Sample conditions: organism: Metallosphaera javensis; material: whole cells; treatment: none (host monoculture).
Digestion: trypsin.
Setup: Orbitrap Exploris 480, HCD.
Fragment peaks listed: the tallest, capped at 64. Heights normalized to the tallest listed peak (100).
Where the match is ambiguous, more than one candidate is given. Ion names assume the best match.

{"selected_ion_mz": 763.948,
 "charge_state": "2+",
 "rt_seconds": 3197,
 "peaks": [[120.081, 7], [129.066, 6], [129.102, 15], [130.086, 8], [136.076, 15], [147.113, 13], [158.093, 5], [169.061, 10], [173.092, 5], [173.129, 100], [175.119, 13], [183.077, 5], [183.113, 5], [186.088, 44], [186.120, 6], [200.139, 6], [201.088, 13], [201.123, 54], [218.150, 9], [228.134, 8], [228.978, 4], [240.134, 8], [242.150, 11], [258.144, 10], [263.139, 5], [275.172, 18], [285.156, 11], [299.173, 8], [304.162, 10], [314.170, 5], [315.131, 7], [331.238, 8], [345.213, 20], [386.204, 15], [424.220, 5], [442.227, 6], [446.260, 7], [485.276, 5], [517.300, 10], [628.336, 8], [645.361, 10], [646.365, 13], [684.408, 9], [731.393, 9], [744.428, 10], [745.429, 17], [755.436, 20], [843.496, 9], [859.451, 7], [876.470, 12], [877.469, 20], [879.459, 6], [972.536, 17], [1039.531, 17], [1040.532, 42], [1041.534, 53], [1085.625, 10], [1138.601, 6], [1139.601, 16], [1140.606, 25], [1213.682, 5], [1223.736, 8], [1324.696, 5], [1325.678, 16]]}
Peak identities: 158.093 y_1-NH3, 175.119 y_1, 304.162 y_2, 684.408 b_6, 755.436 b_7, 843.496 y_7, 1223.736 b_11
Likeliest peptide: RVLLSDALILEER
How sure: probable
Chemical formula: C67H119N19O21
Intensity explained: 8%
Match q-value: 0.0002
Precursor neutral mass: 1525.881 Da
Residues the ladder does not order: R1-D6, L8-E11